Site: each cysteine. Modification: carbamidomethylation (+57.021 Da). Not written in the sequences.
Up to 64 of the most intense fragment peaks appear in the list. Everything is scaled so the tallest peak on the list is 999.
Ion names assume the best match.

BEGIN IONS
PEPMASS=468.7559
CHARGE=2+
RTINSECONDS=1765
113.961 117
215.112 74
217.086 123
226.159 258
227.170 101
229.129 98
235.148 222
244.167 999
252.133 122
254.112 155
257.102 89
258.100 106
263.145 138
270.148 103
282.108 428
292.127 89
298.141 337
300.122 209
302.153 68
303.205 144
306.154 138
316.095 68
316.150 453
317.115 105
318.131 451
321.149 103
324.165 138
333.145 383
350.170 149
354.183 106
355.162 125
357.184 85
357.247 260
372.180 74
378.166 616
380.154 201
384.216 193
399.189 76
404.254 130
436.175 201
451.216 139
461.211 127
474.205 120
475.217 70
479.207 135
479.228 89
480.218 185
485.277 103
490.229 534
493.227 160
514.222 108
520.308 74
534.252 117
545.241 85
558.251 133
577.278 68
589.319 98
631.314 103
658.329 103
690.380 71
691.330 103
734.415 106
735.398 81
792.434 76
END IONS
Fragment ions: 244.17 [y2+ +PK], 357.25 [y3+ +I], 520.31 [y4+ +Y], 734.42 [y6+ +DV], 318.13 [b3+ +TTD], 300.12 [b3-H2O+], 399.19 [b4-H2O+]
Best hit: TTDVYIPK (confidence 95%)
PTMs: none; Error: +0.9 ppm; Share of listed intensity explained: 20%; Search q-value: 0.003; Precursor neutral mass: 935.497 Da; Order not fixed by the main ion series: P7-K8

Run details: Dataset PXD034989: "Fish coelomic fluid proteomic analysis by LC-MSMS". Digestion of the proteins employed trypsin. Instrument used: timsTOF Pro.